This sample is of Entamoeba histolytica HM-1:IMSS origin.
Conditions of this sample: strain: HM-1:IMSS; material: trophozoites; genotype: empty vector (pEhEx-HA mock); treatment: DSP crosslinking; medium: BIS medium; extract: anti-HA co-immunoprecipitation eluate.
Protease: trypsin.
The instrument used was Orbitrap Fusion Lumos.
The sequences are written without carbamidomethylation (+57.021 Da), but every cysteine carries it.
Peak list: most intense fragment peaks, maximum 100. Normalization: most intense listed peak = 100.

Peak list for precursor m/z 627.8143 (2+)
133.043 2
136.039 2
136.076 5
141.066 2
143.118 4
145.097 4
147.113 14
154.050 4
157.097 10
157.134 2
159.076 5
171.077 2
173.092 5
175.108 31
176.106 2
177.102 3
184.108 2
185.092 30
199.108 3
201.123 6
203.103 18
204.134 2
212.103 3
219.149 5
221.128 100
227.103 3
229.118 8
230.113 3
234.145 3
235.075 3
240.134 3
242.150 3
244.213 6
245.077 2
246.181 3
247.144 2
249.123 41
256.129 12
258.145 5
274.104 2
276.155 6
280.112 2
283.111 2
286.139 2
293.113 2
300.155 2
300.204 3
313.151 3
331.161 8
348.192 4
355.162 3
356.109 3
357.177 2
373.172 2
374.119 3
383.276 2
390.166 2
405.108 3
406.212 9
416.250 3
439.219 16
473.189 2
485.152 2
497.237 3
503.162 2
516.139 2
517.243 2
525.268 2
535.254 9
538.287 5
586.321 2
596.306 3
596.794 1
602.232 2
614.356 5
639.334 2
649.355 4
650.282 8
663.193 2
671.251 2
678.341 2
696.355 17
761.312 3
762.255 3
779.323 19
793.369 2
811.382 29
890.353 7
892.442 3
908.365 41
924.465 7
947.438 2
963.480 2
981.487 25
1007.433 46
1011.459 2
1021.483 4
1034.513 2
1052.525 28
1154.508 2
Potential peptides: {"TTAGIDGTVYEK": 0.99}
Formula: C54H87N13O21; Theoretical neutral mass: 1253.6139 Da; Precursor error: +0.1 ppm; Share of listed intensity explained: 38%; Bond coverage: 10 of 11; Taxon: Entamoeba histolytica; Order taken from the database: none
Peak assignments: 136.08 Imm-Y, 147.11 y1, 175.11 a2, 185.09 b2-H2O, 203.10 b2, 212.10 TAG-H2O internal, 230.11 TAG internal, 242.15 AGI internal, 256.13 b3-H2O, 258.15 y2-H2O, 274.10 DGT internal, 276.16 y2, 286.14 GID internal, 313.15 b4-H2O, 331.16 b4, 357.18 AGID internal, 373.17 DGTV internal, 439.22 y3, 538.29 y4, 639.33 y5, 678.34 y6-H2O, 696.36 y6, 793.37 y7-H2O, 811.38 y7, 924.47 y8, 963.48 y9-H2O, 981.49 y9, 1034.51 y10-H2O, 1052.53 y10
Probable co-eluting peptide: TFVEEDECVK (2+), giving 246.18 y2, 249.12 b2, 348.19 b3, 406.21 y3, 535.25 y4, 650.28 y5, 779.32 y6, 908.37 y7, 1007.43 y8, 1154.51 y9